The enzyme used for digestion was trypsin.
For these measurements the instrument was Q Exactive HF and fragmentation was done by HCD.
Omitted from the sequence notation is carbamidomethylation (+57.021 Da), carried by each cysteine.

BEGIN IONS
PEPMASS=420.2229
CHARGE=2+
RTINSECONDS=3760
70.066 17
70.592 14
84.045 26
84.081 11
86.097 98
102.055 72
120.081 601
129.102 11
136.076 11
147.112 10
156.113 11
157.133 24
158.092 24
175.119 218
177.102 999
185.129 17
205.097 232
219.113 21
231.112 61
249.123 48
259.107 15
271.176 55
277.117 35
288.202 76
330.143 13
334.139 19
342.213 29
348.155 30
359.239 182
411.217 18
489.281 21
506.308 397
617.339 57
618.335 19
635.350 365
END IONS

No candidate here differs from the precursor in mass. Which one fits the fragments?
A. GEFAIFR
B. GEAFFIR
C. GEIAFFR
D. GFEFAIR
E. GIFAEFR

Option: D; peptide: GFEFAIR. Number of matched b and y ions: 3 for A, 2 for B, 1 for C, 7 for D and 1 for E.

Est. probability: 99%
Fragment annotation:
177.102 → a2
120.081 → immonium F
506.308 → y4
635.350 → y5
205.097 → b2
175.119 → y1
359.239 → y3
86.097 → immonium L/I
288.202 → y2
102.055 → immonium E
617.339 → y5-H2O
271.176 → y2-NH3
249.123 → internal FE-CO
277.117 → internal FE
348.155 → internal EFA
342.213 → y3-NH3
84.045 → immonium E-H2O
158.092 → y1-NH3
157.133 → internal AI-CO
489.281 → y4-NH3
219.113 → internal FA
334.139 → b3
411.217 → precursor-H2O++
185.129 → internal AI
259.107 → internal FE-H2O
330.143 → internal EFA-H2O